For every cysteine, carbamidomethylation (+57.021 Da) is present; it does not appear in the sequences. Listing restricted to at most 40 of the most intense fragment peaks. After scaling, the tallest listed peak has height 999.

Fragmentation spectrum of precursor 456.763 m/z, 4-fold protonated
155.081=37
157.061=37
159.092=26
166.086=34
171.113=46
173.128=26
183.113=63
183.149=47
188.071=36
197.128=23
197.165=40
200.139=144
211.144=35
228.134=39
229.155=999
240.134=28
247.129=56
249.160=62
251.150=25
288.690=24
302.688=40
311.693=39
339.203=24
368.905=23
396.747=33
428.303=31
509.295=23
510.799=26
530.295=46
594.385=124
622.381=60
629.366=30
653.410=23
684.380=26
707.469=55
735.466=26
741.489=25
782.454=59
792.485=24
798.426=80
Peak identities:
m/z 594.385: a5
m/z 622.381: b5
m/z 247.129: y2
m/z 707.469: a6
m/z 302.688: b5-H2O 2+
m/z 311.693: b5 2+
m/z 396.747: b7 2+
m/z 510.799: b9 2+
m/z 735.466: b6
m/z 792.485: b7
m/z 509.295: b4
Best candidate: RKHSIIGIDTKTGAVDL
Probability: 90%
Modified residues: none; Chemical formula: C79H138N24O25; Monoisotopic mass: 1823.0265 Da; Explained intensity: 19%; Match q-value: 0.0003; Order not shown by the fragments: R1-S4, I8-D9, T10-V15, D16-L17

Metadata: Sample: Caenorhabditis elegans. Recorded for this sample: strain: syp-4::ha(ie29); gfp::cosa-1(meIs8); genotype: HA-tagged SYP-4, GFP-tagged COSA-1; material: meiotic nuclei from germline; time: young adult (48 hours after L1); medium: peptone-enriched nematode growth medium with E. coli OP50; treatment: bait: anti-HA antibody (SYP-4::HA); extract: anti-HA immunoprecipitation, in-gel digestion. The sample was digested using chymotrypsin.